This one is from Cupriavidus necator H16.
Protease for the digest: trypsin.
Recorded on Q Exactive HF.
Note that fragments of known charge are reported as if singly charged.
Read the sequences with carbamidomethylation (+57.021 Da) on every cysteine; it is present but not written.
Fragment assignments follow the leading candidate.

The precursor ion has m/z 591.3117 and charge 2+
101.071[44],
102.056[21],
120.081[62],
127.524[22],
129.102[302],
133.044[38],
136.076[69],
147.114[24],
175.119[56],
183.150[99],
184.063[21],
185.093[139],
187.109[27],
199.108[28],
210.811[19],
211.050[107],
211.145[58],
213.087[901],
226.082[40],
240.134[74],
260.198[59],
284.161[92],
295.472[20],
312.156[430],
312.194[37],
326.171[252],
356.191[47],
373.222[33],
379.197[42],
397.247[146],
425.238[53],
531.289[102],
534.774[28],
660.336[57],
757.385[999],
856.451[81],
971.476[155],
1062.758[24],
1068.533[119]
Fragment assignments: 102.06 is imm(E), 175.12 is y1, 183.15 is a2, 185.09 is int(PD-CO), 199.11 is int(TP), 211.15 is b2, 213.09 is int(PD), 312.16 is int(PDV), 326.17 is b3, 356.19 is y3-NH3, 373.22 is y3, 379.20 is y7 2+, 397.25 is a4, 425.24 is b4, 531.29 is y5, 534.77 is y10 2+, 660.34 is y6, 757.39 is y7, 856.45 is y8, 971.48 is y9, 1068.53 is y10
Proposed sequence: IPDVPEGTPTR
Certainty: near certain
Alternatives: none
Formula: C51H84N14O18
Precursor error: +0.0 ppm
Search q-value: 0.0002
Precursor neutral mass: 1180.609 Da
Stretches of unproven order: G7-T8, P9-T10